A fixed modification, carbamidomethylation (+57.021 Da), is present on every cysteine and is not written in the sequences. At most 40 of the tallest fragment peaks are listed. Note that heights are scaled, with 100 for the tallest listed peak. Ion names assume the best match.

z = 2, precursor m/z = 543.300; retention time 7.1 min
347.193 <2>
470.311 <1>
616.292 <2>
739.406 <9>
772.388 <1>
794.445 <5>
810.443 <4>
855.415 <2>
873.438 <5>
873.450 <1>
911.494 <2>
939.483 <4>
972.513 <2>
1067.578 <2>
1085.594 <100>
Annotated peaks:
y3 +AEK 347.193
y6 +PGD 616.292
y7 +R 772.388
y8 +T 873.438
y9 +V 972.513
b4 470.311
b7 +PGD 739.406
b8 +A 810.443
b9 +E 939.483
y8-H2O 855.415
a9 911.494
p 1085.594
Proposed peptides:
#1 LVTRPGDAEK (99%)
Elemental formula: C46H80N14O16
Calculated mass: 1084.5877 Da
Backbone bonds with an ion: 7 of 9
Species: Akkermansia muciniphila
Precursor neutral mass: 1084.585 Da

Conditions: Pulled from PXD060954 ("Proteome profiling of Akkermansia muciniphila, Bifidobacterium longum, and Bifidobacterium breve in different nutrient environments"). organism=Akkermansia muciniphila ATCC BAA-835. Experimental condition: strain: ATCC BAA-835; treatment: monoculture; medium: BHI base medium; material: cell pellet; time: 24 h. The peptides come from proteins digested with trypsin. The instrument used was timsTOF Pro.